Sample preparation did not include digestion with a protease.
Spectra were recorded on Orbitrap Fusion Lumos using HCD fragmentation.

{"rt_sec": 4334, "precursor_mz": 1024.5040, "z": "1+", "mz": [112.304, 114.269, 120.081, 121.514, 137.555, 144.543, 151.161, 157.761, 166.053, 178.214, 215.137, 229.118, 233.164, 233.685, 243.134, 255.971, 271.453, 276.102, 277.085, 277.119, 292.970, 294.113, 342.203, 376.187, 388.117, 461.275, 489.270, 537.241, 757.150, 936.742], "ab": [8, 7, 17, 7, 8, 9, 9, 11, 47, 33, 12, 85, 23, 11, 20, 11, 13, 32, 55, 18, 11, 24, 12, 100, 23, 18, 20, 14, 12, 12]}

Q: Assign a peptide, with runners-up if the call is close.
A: VEFILEQM(ox)
Confidence in the match: firm
Also possible: none

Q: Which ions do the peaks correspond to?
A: 166.053 is y1, 294.113 is y2, 229.118 is b2, 376.187 is b3, 489.270 is b4, 276.102 is y2-H2O, 461.275 is a4, 215.137 is int(LE-CO), 243.134 is int(LE), 277.119 is int(EF), 120.081 is immonium F

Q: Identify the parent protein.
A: 26S proteasome non-ATPase regulatory subunit 12 (PSMD12, O00232), residues 183 to 190.

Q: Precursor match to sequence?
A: The mass error is +2.0 ppm, as the calculated m/z is 1024.5020.

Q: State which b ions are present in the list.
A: b2, b3 and b4.

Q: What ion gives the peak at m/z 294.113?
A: You are looking at y2 at m/z 294.113, which corresponds to the last 2 residues (QM), charge 1+.